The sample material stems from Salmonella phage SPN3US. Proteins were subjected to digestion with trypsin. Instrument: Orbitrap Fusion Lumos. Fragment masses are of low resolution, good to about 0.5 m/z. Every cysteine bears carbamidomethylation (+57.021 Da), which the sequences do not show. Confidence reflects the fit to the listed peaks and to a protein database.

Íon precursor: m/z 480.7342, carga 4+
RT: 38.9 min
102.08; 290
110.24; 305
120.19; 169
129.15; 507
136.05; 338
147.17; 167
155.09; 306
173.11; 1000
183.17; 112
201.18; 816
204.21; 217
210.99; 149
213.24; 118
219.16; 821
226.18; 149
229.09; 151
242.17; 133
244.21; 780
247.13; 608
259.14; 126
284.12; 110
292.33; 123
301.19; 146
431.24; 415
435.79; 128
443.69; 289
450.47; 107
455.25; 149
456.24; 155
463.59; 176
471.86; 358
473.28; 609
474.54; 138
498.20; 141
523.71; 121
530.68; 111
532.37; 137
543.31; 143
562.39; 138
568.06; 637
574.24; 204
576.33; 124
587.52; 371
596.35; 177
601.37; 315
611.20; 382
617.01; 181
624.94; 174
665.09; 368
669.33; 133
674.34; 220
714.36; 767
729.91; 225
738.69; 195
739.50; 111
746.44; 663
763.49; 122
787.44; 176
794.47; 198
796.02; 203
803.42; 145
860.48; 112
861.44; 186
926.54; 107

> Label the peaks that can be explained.
147.17 y1+, 244.21 y2+, 763.49 y6+, 926.54 y7+, 532.37 y8++, 596.35 y9++, 665.09 y10++, 746.44 y11++, 796.02 y12++, 860.48 y13++, 201.18 b2+, 129.15 y1-H2O+, 226.18 y2-H2O+, 183.17 b2-H2O+, 173.11 a2+, 498.20 y11+++ or b8++, 574.24 b5-H2O+ or y13+++, 110.24 immonium H, 136.05 immonium Y

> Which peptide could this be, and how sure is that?
AEEVYHQHYHRPEPK - 0.99

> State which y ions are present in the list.
y1, y2, y6, y7, y8, y9, y10, y11, y12 and y13.